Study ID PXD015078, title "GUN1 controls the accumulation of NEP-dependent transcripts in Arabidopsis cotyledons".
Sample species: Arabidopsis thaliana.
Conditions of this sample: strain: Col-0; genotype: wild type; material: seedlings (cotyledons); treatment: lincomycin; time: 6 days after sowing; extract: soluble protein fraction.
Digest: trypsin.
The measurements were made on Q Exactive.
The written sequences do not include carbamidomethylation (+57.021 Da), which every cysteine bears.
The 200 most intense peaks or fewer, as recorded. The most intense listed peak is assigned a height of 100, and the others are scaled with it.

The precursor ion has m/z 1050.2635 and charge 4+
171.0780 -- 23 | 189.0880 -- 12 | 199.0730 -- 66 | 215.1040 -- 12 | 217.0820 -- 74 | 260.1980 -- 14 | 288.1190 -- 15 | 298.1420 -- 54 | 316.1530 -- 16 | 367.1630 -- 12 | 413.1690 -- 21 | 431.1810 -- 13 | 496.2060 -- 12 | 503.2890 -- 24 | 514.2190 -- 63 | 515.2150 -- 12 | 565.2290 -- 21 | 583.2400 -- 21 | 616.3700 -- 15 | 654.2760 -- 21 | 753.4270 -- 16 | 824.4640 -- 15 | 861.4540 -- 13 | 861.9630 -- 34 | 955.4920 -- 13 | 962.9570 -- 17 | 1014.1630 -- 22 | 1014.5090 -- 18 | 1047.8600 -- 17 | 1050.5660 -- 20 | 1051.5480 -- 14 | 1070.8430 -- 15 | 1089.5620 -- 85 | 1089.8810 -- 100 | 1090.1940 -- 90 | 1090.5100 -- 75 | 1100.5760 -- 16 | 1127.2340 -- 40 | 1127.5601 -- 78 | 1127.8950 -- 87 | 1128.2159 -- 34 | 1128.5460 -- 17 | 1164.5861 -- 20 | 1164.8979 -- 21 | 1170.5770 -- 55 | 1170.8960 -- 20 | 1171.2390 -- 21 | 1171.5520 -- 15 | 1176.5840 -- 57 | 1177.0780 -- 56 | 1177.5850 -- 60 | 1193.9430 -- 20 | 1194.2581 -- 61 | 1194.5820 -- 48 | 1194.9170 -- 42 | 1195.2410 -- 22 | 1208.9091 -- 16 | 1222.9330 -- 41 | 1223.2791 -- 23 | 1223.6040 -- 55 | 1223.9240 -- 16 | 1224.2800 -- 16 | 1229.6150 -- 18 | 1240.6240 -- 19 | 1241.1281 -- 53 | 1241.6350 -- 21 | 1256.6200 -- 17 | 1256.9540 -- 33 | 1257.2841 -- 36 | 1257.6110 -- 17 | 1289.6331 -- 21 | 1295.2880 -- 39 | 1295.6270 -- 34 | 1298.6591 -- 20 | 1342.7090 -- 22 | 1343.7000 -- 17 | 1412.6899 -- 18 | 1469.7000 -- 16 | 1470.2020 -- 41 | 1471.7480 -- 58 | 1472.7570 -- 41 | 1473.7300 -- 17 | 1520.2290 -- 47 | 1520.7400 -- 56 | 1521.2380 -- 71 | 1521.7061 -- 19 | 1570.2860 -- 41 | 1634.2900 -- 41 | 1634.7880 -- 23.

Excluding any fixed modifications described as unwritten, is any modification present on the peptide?
No modifications to list.

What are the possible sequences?
ESVDTSAELGAVTDEVDKPSSMLDHIELEFEAHINELK
Confidence: very strong, 99%

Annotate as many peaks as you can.
189.0880 → a2
199.0730 → b2-H2O
215.1040 → int(VD)
217.0820 → b2
260.1980 → y2
288.1190 → int(SAE)
298.1420 → b3-H2O
316.1530 → b3
413.1690 → b4-H2O
431.1810 → b4
503.2890 → y4
514.2190 → b5-H2O
616.3700 → y5
753.4270 → y6
824.4640 → y7
861.4540 → y14++
1100.5760 → y9
1127.2340 → y30+++
1127.5601 → y30+++ 13C
1127.8950 → y30+++ 13C2
1176.5840 → y20++
1177.0780 → y20++ 13C
1177.5850 → y20++ 13C2
1193.9430 → y32+++
1222.9330 → y33+++
1229.6150 → y10
1240.6240 → y21++
1241.1281 → y21++ 13C
1241.6350 → y21++ 13C2
1256.6200 → y34+++
1256.9540 → y34+++ 13C
1257.2841 → y34+++ 13C2
1257.6110 → y34+++ 13C3
1289.6331 → y22-NH3++
1342.7090 → y11
1469.7000 → y25++
1470.2020 → y25++ 13C
1471.7480 → y12
1472.7570 → y12 13C
1520.2290 → y26++
1520.7400 → y26++ 13C
1521.2380 → y26++ 13C2